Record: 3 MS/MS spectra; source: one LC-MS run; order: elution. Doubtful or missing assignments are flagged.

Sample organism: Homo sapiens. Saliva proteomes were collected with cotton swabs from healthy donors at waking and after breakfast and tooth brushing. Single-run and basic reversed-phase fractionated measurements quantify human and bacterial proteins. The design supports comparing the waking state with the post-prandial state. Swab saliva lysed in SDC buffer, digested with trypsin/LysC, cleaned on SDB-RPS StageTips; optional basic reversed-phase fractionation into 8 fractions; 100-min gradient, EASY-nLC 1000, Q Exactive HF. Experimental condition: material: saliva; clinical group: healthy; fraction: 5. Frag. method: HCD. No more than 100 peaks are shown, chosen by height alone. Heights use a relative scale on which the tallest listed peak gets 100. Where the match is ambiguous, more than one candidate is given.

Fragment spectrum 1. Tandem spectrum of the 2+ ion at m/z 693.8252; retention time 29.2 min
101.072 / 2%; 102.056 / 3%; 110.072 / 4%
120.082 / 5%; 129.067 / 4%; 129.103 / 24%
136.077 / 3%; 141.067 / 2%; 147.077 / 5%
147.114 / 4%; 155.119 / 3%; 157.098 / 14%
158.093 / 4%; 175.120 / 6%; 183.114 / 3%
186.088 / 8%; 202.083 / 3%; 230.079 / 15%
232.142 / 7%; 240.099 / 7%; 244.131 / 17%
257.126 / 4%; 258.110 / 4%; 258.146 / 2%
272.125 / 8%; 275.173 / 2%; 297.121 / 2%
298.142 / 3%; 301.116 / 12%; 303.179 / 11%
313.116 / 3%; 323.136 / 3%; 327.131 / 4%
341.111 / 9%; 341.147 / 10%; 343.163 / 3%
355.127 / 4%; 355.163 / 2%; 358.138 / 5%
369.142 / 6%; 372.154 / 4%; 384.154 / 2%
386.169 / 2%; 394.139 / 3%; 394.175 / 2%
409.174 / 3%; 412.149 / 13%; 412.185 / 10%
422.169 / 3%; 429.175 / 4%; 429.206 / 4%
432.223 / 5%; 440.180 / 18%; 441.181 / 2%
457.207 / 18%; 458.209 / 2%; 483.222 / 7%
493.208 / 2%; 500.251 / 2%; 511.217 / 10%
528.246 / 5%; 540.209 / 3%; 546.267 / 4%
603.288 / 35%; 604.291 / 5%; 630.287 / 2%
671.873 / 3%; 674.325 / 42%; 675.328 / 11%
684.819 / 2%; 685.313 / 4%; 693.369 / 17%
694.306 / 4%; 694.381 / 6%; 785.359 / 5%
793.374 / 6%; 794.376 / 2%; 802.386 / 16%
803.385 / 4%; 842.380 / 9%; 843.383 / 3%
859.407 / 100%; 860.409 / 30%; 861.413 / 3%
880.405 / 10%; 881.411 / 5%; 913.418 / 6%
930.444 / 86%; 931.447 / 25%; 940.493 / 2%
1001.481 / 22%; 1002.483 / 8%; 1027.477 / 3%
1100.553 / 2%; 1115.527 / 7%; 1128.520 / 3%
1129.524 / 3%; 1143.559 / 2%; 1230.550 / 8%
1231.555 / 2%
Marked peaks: 175.120 is y1; 232.142 is y2; 303.179 is y3; 432.223 is y4; 546.267 is y5; 603.288 is y6; 674.325 is y7; 802.386 is y8; 859.407 is y9; 930.444 is y10; 1001.481 is y11; 1115.527 is y12; 1230.550 is y13; 157.098 is b2; 272.125 is b3; 386.169 is b4; 457.207 is b5; 528.246 is b6; 158.093 is y1-NH3; 785.359 is y8-NH3; 842.380 is y9-NH3; 913.418 is y10-NH3; 369.142 is b4-NH3; 440.180 is b5-NH3; 511.217 is b6-NH3; 129.103 is a2; 244.131 is a3; 500.251 is a6; 684.819 is p-H2O++; 685.313 is p-NH3++; 129.067 is int(AG); 186.088 is int(NA); 202.083 is int(DN-CO); 230.079 is int(DN); 240.099 is int(EAG-H2O); 257.126 is int(NAA); 258.110 is int(EAG); 301.116 is int(DNA); 372.154 is int(DNAA); 101.072 is Q immonium; 102.056 is E immonium; 441.181 is b5-NH3 isotope; 458.209 is b5 isotope; 604.291 is y6 isotope; 675.328 is y7 isotope; 803.385 is y8 isotope; 843.383 is y9-NH3 isotope; 860.409 is y9 isotope; 861.413 is y9 2nd isotope; 931.447 is y10 isotope; 1002.483 is y11 isotope; 1231.555 is y13 isotope
Suggested sequence: GVDNAAGQAGNEAGR
ID confidence: very strong

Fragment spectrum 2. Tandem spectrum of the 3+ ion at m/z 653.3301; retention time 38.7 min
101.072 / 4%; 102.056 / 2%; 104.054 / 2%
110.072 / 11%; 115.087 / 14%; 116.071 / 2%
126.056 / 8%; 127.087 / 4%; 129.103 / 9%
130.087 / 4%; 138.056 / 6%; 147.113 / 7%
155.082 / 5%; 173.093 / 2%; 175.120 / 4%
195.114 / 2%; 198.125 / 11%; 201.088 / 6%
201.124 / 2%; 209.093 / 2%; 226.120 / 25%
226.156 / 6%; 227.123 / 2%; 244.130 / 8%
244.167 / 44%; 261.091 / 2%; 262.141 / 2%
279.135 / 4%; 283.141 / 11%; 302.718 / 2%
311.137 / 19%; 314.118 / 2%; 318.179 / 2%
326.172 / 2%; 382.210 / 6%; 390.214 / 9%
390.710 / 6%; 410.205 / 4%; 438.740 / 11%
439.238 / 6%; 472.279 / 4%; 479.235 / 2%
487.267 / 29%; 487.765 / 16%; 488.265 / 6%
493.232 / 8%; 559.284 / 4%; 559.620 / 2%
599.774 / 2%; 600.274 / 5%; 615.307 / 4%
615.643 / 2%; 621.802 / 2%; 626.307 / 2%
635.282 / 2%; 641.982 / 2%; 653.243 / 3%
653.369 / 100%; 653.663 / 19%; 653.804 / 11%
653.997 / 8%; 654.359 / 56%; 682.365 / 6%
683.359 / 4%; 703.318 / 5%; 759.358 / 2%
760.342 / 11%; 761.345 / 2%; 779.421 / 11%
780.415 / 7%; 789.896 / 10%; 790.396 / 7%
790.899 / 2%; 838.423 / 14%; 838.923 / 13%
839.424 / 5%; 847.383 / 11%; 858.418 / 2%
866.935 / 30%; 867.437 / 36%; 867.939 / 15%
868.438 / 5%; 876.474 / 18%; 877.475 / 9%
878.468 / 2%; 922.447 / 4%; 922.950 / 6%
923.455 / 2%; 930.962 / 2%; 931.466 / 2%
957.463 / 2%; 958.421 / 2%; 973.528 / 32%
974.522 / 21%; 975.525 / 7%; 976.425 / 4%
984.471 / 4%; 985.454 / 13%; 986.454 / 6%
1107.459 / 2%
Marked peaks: 244.130 is y2; 682.365 is y6; 779.421 is y7; 390.214 is y7++; 876.474 is y8; 438.740 is y8++; 973.528 is y9; 487.267 is y9++; 789.896 is y15++; 838.423 is y16++; 559.284 is y16+++; 866.935 is y17++; 930.962 is y18++; 226.120 is b2; 283.141 is b3; 985.454 is b10; 493.232 is b10++; 858.418 is y17-NH3++; 922.447 is y18-NH3++; 209.093 is b2-NH3; 198.125 is a2; 957.463 is a10; 127.087 is int(GP-CO); 155.082 is int(GP); 195.114 is int(PP); 101.072 is Q immonium; 110.072 is H immonium; 227.123 is b2 isotope; 439.238 is y8++ isotope; 487.765 is y9++ isotope; 488.265 is y9++ 2nd isotope; 559.620 is y16+++ isotope; 790.396 is y15++ isotope; 790.899 is y15++ 2nd isotope; 838.923 is y16++ isotope; 839.424 is y16++ 2nd isotope; 867.437 is y17++ isotope; 867.939 is y17++ 2nd isotope; 868.438 is y17++ 3rd isotope; 877.475 is y8 isotope; 922.950 is y18-NH3++ isotope; 923.455 is y18-NH3++ 2nd isotope; 931.466 is y18++ isotope; 974.522 is y9 isotope; 975.525 is y9 2nd isotope; 986.454 is b10 isotope
Suggested sequence: PQGPPQQ(deam)GGHPPPPQGRPQ
ID confidence: weak
Other candidates: PQGPPQ(deam)QGGHPPPPQGRPQ, weak
Positional isomers that this scan does not fully resolve.

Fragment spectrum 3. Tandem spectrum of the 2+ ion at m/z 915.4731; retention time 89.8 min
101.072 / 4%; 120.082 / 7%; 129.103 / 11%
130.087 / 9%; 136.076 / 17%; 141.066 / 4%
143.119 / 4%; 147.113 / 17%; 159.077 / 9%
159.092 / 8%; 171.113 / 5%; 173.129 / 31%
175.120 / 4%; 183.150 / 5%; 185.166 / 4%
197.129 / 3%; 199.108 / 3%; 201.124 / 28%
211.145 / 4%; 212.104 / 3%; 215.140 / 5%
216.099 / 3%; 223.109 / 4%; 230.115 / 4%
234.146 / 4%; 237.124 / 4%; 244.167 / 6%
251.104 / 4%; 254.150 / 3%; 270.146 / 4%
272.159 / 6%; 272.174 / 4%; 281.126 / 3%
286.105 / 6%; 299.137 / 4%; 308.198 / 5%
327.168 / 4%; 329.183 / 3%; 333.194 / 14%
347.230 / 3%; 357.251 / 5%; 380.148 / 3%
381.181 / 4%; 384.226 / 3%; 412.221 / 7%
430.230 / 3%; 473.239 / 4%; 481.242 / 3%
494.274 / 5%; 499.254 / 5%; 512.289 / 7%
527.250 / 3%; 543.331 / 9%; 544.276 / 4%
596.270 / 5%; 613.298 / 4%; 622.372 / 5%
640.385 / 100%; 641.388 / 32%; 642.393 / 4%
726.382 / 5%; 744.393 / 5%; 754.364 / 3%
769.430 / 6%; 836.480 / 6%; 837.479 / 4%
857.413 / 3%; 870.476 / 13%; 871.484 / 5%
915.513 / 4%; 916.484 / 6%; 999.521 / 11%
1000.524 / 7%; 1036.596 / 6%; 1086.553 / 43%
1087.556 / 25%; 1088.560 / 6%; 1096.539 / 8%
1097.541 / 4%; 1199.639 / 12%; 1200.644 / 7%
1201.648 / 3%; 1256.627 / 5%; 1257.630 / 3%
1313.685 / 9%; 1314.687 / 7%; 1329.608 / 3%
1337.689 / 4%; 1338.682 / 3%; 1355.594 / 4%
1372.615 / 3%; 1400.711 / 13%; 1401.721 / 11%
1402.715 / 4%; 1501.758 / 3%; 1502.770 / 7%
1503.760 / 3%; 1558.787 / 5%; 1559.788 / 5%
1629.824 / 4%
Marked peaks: 147.113 is y1; 333.194 is y2; 543.331 is y4; 640.385 is y5; 769.430 is y6; 870.476 is y7; 999.521 is y8; 1086.553 is y9; 1199.639 is y10; 1313.685 is y11; 1400.711 is y12; 1501.758 is y13; 1558.787 is y14; 1629.824 is y15; 201.124 is b2; 272.159 is b3; 329.183 is b4; 430.230 is b5; 744.393 is b8; 129.103 is y1-H2O; 130.087 is y1-NH3; 254.150 is b3-H2O; 412.221 is b5-H2O; 499.254 is b6-H2O; 613.298 is b7-H2O; 726.382 is b8-H2O; 173.129 is a2; 244.167 is a3; 141.066 is int(GT-H2O); 159.077 is int(GT); 183.150 is int(PL-CO); 211.145 is int(PL); 212.104 is int(AGT-H2O); 230.115 is int(AGT); 308.198 is int(PPL); 159.092 is W immonium; 641.388 is y5 isotope; 642.393 is y5 2nd isotope; 871.484 is y7 isotope; 1000.524 is y8 isotope; 1087.556 is y9 isotope; 1088.560 is y9 2nd isotope; 1200.644 is y10 isotope; 1201.648 is y10 2nd isotope; 1314.687 is y11 isotope; 1401.721 is y12 isotope; 1402.715 is y12 2nd isotope; 1559.788 is y14 isotope
Suggested sequence: SLAGTSNLSETEPPLWK
ID confidence: very strong